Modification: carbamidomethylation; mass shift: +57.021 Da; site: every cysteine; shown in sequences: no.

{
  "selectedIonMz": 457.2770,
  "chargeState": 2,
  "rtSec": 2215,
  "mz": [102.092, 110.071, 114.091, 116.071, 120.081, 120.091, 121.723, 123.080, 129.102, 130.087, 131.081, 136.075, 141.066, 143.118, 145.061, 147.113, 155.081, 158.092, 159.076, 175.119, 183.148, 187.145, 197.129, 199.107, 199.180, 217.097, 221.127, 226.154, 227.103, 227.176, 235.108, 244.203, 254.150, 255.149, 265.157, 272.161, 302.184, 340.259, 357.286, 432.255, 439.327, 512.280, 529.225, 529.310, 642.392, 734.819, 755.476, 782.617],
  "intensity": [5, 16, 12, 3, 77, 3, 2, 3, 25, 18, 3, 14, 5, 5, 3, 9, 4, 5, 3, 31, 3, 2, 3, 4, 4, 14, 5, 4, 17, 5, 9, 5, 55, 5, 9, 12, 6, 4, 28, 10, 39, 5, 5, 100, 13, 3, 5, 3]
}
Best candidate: GTILPGVTR
Confidence in the match: 99%
Alternatives: nothing close
PTMs: none
Chemical formula: C40H72N12O12
Mass error: +0.2 ppm
Intensity explained: 43%
Backbone bonds with an ion: 5 of 8
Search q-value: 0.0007
Organism: Phaeodactylum tricornutum
Order not shown by the fragments: G1-T2, G6-T8
Annotation:
  529.31 y5
  254.15 b3-H2O
  175.12 y1
  642.39 y6
  272.16 b3
  432.26 y4
  265.16 y5²⁺
  227.18 int. IL
  512.28 y5-NH3
  158.09 y1-NH3
  141.07 b2-H2O
  755.48 y7
  155.08 int. PG
  199.18 int. IL-CO
  131.08 a2
  159.08 b2

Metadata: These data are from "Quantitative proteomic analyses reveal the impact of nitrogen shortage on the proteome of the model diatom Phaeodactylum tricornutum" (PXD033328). The sample derives from Phaeodactylum tricornutum. The sample: strain: Pt1 CCMP2561; material: cells; time: 7 days. The digesting enzyme was trypsin. Spectra were recorded on Q Exactive HF using HCD fragmentation.